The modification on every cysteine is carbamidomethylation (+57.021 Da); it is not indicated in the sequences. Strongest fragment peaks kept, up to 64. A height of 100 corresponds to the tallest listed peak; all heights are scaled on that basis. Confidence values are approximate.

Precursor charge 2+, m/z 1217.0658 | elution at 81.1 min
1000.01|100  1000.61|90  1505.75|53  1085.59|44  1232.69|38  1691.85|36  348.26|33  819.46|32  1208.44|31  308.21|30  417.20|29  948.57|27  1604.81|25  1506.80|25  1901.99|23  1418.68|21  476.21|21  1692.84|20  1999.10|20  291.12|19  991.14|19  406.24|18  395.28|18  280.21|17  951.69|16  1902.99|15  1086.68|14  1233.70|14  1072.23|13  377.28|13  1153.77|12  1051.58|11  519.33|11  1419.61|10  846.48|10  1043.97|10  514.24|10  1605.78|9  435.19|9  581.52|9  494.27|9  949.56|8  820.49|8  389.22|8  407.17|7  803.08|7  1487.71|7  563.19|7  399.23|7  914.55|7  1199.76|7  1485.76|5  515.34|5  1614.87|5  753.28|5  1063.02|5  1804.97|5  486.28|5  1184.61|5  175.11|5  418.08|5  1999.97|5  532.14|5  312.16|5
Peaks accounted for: 175.11 is y1 | 406.24 is y4 | 519.33 is y5 | 819.46 is y8 | 948.57 is y9 | 1085.59 is y10 | 1232.69 is y11 | 1418.68 is y12 | 1505.75 is y13 | 753.28 is y13^2 | 1604.81 is y14 | 803.08 is y14^2 | 1691.85 is y15 | 846.48 is y15^2 | 1804.97 is y16 | 1901.99 is y17 | 951.69 is y17^2 | 1999.10 is y18 | 1000.01 is y18^2 | 1043.97 is y19^2 | 1072.23 is y20^2 | 1153.77 is y21^2 | 291.12 is b2 | 348.26 is b3 | 435.19 is b4 | 1485.76 is b13 | 1614.87 is b14 | 389.22 is y4-17 | 1487.71 is y13-18 | 991.14 is y18-18^2 | 1063.02 is y20-18^2 | 417.20 is b4-18 | 514.24 is b5-18 | 1184.61 is b11-17 | 1208.44 is prec-18^2 | 418.08 is b4-18 isotope | 820.49 is y8 isotope | 949.56 is y9 isotope | 1086.68 is y10 isotope | 1233.70 is y11 isotope | 1419.61 is y12 isotope | 1506.80 is y13 isotope | 1605.78 is y14 isotope | 1692.84 is y15 isotope | 1902.99 is y17 isotope | 1999.97 is y18 isotope
Shortlist:
  (+27.99)-VYGSPPISVSWFHEGNEISSGR (likely, 80%)
  other (long shot, 20%)

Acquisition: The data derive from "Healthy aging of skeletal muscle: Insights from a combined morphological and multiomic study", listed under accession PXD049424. Species of origin: Homo sapiens. Conditions of this sample: material: skeletal muscle biopsy; clinical group: healthy (no neuromuscular disorder); extract: whole tissue protein lysate, tryptic digest. The proteins had been digested by trypsin. The fragmentation method was HCD, and the measurements were made on Orbitrap Fusion Lumos. MS2 resolution: low (0.5 m/z tolerance).